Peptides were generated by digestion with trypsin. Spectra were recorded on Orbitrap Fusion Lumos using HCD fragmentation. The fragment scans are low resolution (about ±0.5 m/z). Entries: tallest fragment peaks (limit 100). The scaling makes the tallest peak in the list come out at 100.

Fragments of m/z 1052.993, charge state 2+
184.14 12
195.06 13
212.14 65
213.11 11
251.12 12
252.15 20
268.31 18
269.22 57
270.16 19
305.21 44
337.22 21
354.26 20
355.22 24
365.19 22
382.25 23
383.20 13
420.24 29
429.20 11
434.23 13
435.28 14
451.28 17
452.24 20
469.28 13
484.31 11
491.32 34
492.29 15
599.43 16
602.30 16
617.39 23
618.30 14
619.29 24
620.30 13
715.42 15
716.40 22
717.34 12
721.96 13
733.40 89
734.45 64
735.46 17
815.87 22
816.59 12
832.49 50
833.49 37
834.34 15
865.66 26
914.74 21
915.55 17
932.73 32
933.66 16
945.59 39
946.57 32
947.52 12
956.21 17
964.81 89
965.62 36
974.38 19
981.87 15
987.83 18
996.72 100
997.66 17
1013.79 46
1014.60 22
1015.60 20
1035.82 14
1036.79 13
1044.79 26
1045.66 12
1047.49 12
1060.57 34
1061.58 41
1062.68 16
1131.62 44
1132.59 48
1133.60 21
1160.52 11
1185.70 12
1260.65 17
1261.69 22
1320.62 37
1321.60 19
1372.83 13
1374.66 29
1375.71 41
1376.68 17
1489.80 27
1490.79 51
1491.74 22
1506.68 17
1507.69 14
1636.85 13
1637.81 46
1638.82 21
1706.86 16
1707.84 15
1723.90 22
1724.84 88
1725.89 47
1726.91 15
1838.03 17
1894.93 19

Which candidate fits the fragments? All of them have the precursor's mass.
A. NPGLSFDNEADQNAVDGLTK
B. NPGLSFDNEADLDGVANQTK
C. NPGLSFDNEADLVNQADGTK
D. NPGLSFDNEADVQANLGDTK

NPGLSFDNEADLVNQADGTK, candidate C. Number of matched b and y ions: 16 for A, 18 for B, 23 for C and 17 for D.

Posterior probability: 0.99
Peak labels:
305.21  y3
420.24  y4
491.32  y5
619.29  y6
733.40  y7
832.49  y8
945.59  y9
1060.57  y10
1131.62  y11
1260.65  y12
1374.66  y13
1489.80  y14
1636.85  y15
1723.90  y16
212.14  b2
269.22  b3
382.25  b4
469.28  b5
974.38  b9
1160.52  b11
1372.83  b13
602.30  y6-NH3
715.42  y7-H2O
716.40  y7-NH3
195.06  b2-NH3
251.12  b3-H2O
252.15  b3-NH3
365.19  b4-NH3
451.28  b5-H2O
452.24  b5-NH3
599.43  b6-NH3
184.14  a2
354.26  a4
492.29  y5 M+1
620.30  y6 M+1
717.34  y7-NH3 M+1